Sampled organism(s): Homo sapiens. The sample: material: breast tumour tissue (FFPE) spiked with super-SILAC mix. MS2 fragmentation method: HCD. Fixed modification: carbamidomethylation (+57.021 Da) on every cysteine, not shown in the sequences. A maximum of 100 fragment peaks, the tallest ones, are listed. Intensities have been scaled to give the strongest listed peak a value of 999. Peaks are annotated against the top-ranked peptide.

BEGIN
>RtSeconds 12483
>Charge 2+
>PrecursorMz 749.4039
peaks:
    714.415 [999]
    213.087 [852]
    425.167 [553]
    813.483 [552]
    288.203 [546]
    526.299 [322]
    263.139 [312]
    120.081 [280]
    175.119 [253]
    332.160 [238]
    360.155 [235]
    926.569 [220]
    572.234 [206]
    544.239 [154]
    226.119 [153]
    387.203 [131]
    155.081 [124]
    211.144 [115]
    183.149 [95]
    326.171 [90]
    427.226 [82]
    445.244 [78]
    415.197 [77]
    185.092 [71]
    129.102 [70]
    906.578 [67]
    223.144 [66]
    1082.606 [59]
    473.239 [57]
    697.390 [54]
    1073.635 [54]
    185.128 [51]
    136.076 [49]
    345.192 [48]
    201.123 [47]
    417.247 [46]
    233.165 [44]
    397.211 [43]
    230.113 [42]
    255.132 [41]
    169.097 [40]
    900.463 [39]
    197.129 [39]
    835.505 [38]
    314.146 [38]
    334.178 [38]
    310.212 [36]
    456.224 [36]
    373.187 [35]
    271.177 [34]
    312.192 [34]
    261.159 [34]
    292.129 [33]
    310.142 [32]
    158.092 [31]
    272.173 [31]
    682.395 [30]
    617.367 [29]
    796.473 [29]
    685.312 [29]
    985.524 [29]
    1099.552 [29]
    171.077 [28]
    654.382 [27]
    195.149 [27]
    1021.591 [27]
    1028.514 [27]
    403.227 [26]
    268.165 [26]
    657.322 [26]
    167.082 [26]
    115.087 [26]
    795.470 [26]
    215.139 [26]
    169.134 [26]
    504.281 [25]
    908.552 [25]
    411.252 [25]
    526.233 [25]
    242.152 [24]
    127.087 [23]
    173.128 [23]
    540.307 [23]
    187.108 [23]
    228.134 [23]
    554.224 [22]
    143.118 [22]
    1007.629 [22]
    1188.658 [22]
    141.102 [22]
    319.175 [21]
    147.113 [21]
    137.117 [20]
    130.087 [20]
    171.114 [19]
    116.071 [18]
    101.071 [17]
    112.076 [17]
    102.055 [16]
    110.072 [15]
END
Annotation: y1 +R 175.119 | y2 +L 288.203 | y3 +D 403.227 | y4 +T 504.281 | y5 +L 617.367 | y6 +P 714.415 | y7 +V 813.483 | y8 +I 926.569 | y9 +F 1073.635 | y10 +D 1188.658 | b2 +[-17.0265]-QT 213.087 | b3 +P 310.142 | b4 +D 425.167 | b5 +F 572.234 | y1-NH3 158.092 | y2-NH3 271.177 | y6-NH3 697.390 | y7-H2O 795.470 | y8-H2O 908.552 | b3-H2O 292.129 | b5-H2O 554.224 | a2 185.092 | a5 544.239 | int(VP-CO) 169.134 | int(PL-CO) 183.149 | int(VP) 197.129 | int(PL) 211.144 | int(LT) 215.139 | int(FI-CO) 233.165 | int(FI) 261.159 | int(IVP) 310.212 | int(PLT) 312.192 | int(PDF) 360.155 | int(PDFI) 473.239 | int(PLTDL) 540.307 | imm(Q) 101.071 | imm(F) 120.081
Proposed sequence: [-17.0265]-QTPDFIVPLTDLR
P(correct): 99%
Modifications: cyclisation to pyroglutamate on the N-terminus
Chemical formula: C69H108N16O21
Precursor error: +3.8 ppm
Explained intensity: 64%
Backbone bonds with an ion: 11 of 12
Protein's organism: Homo sapiens
Neutral mass: 1496.793 Da